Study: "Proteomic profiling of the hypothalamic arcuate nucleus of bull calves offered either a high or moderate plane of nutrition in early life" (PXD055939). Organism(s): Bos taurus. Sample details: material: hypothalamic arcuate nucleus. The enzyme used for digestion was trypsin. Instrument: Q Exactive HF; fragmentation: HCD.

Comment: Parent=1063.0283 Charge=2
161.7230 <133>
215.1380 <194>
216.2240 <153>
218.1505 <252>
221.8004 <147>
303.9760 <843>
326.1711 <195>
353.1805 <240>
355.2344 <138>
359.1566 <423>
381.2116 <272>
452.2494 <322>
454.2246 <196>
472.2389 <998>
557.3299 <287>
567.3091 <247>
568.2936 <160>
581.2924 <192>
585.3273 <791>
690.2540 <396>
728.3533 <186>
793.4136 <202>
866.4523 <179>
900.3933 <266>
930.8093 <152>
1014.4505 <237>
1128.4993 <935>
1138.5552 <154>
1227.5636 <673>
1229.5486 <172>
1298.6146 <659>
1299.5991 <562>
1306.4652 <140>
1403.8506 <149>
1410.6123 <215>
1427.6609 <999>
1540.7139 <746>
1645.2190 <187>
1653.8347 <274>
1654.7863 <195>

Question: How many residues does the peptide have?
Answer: It contains 19 residues.

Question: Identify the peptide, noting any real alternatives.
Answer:
1. ITEQLIEAVNNGDFEAYAK 0.99

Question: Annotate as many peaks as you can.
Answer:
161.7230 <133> n/a
215.1380 <194> b2+
216.2240 <153> n/a
218.1505 <252> y2+
221.8004 <147> n/a
303.9760 <843> n/a
326.1711 <195> b3-H2O+
353.1805 <240> n/a
355.2344 <138> int QLI
359.1566 <423> int TEQ
381.2116 <272> y3+
452.2494 <322> y4+
454.2246 <196> b4-H2O+
472.2389 <998> b4+
557.3299 <287> a5+
567.3091 <247> b5-H2O+
568.2936 <160> b5-NH3+
581.2924 <192> y5+
585.3273 <791> b5+
690.2540 <396> n/a
728.3533 <186> y6+
793.4136 <202> n/a
866.4523 <179> n/a
900.3933 <266> y8+
930.8093 <152> n/a
1014.4505 <237> y9+
1128.4993 <935> y10+
1138.5552 <154> n/a
1227.5636 <673> y11+
1229.5486 <172> n/a
1298.6146 <659> y12+
1299.5991 <562> n/a
1306.4652 <140> n/a
1403.8506 <149> n/a
1410.6123 <215> y13-NH3+
1427.6609 <999> y13+
1540.7139 <746> y14+
1645.2190 <187> n/a
1653.8347 <274> y15+
1654.7863 <195> n/a

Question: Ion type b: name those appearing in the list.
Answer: b2, b4 and b5.

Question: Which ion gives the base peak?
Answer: The ion y13+ gives the peak at m/z 1427.6609; it corresponds to the last 13 residues (EAVNNGDFEAYAK), charge 1+.